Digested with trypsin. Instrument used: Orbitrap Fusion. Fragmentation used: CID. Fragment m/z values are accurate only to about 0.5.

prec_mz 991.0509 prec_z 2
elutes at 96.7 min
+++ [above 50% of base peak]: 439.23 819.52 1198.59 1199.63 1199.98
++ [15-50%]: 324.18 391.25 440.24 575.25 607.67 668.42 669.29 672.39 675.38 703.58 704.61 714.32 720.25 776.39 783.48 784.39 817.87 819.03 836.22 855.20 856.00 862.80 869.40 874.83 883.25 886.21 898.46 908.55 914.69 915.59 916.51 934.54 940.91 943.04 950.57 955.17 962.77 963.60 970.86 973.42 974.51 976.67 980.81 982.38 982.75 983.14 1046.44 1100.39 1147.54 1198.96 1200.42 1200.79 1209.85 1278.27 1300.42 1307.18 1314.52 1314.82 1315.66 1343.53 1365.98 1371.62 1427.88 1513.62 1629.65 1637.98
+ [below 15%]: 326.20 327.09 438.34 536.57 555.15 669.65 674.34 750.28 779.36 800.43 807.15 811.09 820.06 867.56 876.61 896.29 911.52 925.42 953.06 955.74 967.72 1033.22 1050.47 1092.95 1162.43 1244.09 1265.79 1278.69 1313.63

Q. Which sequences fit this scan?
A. DASAPLIDPSVVIKPSPFK (0.95)

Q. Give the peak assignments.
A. 1198.59 [y11]; 915.59 [y8]; 783.48 [b8]; 668.42 [b7]; 819.03 [y15++]; 703.58 [y6]; 575.25 [y5]; 982.38 [p-H2O++]; 391.25 [y3]; 327.09 [b4-H2O]; 1278.69 [b13]